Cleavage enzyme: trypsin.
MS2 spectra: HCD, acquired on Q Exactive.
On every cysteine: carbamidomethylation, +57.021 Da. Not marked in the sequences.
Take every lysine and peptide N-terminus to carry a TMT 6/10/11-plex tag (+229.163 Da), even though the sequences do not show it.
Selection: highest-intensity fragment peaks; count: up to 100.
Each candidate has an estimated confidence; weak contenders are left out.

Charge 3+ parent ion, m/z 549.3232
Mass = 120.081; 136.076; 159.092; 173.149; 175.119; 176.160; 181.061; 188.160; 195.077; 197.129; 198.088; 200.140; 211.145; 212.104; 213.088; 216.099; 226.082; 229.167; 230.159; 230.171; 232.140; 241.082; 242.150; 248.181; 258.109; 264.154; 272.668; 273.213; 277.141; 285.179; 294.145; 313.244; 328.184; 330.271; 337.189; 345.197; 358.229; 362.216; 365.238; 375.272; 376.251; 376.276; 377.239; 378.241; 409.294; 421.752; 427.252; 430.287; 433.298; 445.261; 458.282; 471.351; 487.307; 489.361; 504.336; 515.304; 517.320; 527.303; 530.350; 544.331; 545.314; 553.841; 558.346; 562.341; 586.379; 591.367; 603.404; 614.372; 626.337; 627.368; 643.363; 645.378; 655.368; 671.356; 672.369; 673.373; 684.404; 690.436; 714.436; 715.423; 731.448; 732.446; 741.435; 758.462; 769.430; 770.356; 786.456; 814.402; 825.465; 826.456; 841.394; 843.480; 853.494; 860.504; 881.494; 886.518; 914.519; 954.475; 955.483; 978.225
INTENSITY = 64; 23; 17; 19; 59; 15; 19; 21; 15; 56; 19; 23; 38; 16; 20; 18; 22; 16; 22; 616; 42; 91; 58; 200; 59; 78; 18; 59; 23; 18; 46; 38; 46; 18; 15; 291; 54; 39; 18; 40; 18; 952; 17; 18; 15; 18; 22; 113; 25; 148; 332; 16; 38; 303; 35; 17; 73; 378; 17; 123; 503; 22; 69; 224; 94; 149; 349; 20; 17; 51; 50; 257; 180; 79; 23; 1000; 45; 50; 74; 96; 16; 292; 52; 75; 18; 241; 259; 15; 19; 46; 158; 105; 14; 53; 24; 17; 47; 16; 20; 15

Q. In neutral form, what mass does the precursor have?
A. 1644.948 Da, found by subtracting 1.00728 from the m/z and multiplying the difference by 3.

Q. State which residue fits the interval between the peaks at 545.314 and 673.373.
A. A residue mass of 128.059, that of glutamine (Q), matches the observed gap of 128.059.

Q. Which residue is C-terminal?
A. Lysine, symbol K.

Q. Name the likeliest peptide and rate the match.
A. DLSQLQENLK
Reliability: secure, 99%

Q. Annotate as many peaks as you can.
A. 673.373 (b4+) | 376.276 (y1+) | 230.171 (cleaved tag) | 545.314 (b3+) | 527.303 (b3-H2O+) | 603.404 (y3+) | 458.282 (b2+) | 489.361 (y2+) | 732.446 (y4+) | 345.197 (b1+) | 786.456 (b5+) | 645.378 (a4+) | 655.368 (b4-H2O+) | 430.287 (a2+) | 843.480 (y5-NH3+) | 715.423 (y4-NH3+) | 586.379 (y3-NH3+) | 758.462 (a5+) | 714.436 (y4-H2O+) | 517.320 (a3+) | 258.109 (int(QE)) | 242.150 (int(QL)) | 860.504 (y5+) | 914.519 (b6+) | 198.088 (int(SQ-H2O)) | 769.430 (b5-NH3+) | 421.752 (y5-H2O++) | 216.099 (int(SQ)) | 886.518 (a6+) | 471.351 (y2-H2O+)

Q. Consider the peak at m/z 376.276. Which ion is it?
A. The ion y1+ accounts for m/z 376.276: the last residue (K), charge 1+.